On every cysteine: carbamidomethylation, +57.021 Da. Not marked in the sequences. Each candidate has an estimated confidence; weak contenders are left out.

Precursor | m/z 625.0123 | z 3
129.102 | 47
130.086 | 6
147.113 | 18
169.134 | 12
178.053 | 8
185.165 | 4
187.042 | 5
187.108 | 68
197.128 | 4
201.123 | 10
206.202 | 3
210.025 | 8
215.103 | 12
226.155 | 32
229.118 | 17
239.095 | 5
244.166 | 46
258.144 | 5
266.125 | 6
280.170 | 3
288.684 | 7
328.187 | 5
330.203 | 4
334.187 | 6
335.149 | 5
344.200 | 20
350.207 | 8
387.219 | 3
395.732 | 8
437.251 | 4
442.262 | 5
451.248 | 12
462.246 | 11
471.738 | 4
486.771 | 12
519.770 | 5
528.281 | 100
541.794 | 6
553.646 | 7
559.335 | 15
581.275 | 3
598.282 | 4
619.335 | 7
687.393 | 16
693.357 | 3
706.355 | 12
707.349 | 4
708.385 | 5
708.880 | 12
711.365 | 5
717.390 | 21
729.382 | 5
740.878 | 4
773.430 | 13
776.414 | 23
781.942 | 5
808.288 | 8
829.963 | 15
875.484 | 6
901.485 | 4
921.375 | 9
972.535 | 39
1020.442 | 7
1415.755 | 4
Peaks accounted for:
147.113	y1 +K
244.166	y2 +P
776.414	y8
875.484	y9 +V
972.535	y10 +P
486.771	y10^2
619.335	y12^2 +HQ
717.390	y14^2 +PV
829.963	y16^2 +PK
553.646	y16^3
215.103	b2 +DV
773.430	b7
387.219	b7^2
901.485	b8 +Q
451.248	b8^2
129.102	y1-H2O
130.086	y1-NH3
226.155	y2-H2O
541.794	y11-H2O^2
708.385	y14-H2O^2
708.880	y14-NH3^2
187.108	a2
169.134	internal VP-CO
197.128	internal VP
266.125	internal HQ
334.187	internal PVH
462.246	internal PVHQ
559.335	internal PKPVH
687.393	internal PKPVHQ
What it could be: {"DVPKPVHQPVGSSSTLPK": 0.99}
Mods: none
Monoisotopic mass: 1872.0105 Da
Precursor mass error: +2.4 ppm
Share of listed intensity explained: 61%
Bonds covered: 9 of 17
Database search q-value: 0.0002
Protein match: Caprin-2 (CAPRIN2, Q6IMN6)
Residues: 594-611
Observed mass: 1872.015 Da
Residues whose order the peaks leave open: D1-V2, P3-K4, P5-V6, G11-L16

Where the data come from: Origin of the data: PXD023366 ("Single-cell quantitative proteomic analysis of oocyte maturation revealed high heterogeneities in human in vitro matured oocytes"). Sample source (organism): Homo sapiens. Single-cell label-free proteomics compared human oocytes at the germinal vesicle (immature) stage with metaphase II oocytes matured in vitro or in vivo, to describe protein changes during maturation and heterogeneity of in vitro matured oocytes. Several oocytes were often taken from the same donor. Recorded for this sample: material: oocyte (single cell); time: metaphase II; treatment: in vitro maturation. The digest was prepared with trypsin. The measurements used Q Exactive HF as the mass spectrometer and HCD for fragmentation.